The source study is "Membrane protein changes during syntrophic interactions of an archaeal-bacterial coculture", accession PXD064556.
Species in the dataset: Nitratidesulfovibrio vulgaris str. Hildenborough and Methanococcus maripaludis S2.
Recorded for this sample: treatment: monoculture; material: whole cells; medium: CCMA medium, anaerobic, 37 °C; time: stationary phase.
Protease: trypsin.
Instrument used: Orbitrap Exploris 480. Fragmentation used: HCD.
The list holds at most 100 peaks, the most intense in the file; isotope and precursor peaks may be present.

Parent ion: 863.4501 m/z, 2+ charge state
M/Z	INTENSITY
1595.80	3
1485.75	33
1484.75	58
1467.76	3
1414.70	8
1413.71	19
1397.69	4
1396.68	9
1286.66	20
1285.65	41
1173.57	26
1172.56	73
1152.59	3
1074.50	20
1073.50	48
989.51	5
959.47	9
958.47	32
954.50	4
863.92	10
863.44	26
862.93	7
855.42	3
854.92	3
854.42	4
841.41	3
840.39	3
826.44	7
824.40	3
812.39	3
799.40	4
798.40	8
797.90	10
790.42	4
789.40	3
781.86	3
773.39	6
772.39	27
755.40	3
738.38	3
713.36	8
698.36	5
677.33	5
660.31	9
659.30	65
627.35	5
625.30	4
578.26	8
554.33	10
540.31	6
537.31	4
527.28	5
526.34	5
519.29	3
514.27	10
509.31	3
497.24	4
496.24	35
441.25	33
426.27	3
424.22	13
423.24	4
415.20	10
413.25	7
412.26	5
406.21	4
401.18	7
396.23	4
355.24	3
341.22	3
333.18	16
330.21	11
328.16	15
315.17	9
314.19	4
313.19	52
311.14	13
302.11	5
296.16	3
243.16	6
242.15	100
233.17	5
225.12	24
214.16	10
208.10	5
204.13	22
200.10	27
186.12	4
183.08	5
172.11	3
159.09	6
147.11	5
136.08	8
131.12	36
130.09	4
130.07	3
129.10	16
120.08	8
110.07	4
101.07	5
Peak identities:
| m/z | ion |
|---|---|
| 147.11 | y(1) +K |
| 204.13 | y(2) +G |
| 333.18 | y(3) +E |
| 496.24 | y(4) +Y |
| 659.30 | y(5) +Y |
| 772.39 | y(6) +I |
| 958.47 | y(7) +W |
| 1073.50 | y(8) +D |
| 1172.56 | y(9) +V |
| 1285.65 | y(10) +I |
| 1413.71 | y(11) +Q |
| 1484.75 | y(12) +A |
| 242.15 | b(2) +IQ |
| 313.19 | b(3) +A |
| 441.25 | b(4) +Q |
| 554.33 | b(5) +I |
| 954.50 | b(8) +VDW |
| 129.10 | y(1)-H2O |
| 130.09 | y(1)-NH3 |
| 186.12 | y(2)-H2O |
| 315.17 | y(3)-H2O |
| 1396.68 | y(11)-NH3 |
| 698.36 | y(11)-H2O²⁺ |
| 797.90 | y(13)-H2O²⁺ |
| 225.12 | b(2)-NH3 |
| 296.16 | b(3)-NH3 |
| 423.24 | b(4)-H2O |
| 424.22 | b(4)-NH3 |
| 537.31 | b(5)-NH3 |
| 214.16 | a(2) |
| 413.25 | a(4) |
| 526.34 | a(5) |
| 172.11 | internal QA-CO |
| 200.10 | internal QA |
| 302.11 | internal DW |
| 341.22 | internal QIV |
| 401.18 | internal VDW |
| 412.26 | internal AQIV |
| 415.20 | internal DWI |
| 514.27 | internal IVDW |
| 578.26 | internal DWIY |
| 101.07 | Imm-Q |
| 136.08 | Imm-Y |
| 159.09 | Imm-W |
| 243.16 | b(2) isotope |
| 314.19 | b(3) isotope |
| 497.24 | y(4) isotope |
| 660.31 | y(5) isotope |
| 773.39 | y(6) isotope |
| 798.40 | y(13)-H2O²⁺ isotope |
| 959.47 | y(7) isotope |
| 1074.50 | y(8) isotope |
| 1173.57 | y(9) isotope |
| 1286.66 | y(10) isotope |
| 1397.69 | y(11)-NH3 isotope |
| 1414.70 | y(11) isotope |
| 1485.75 | y(12) isotope |
Possible identities:
- IQAQIVDWIYYEGK [firm]
PTMs: none
Molecular formula: C82H120N18O23
Theoretical neutral mass: 1724.8774 Da
Precursor mass error: +4.8 ppm
Protein: FeMo cofactor biosynthesis protein NifB (MMP0658, Q6LZH0)
Location: 153-166
Organism: Methanococcus maripaludis
Measured neutral mass: 1724.886 Da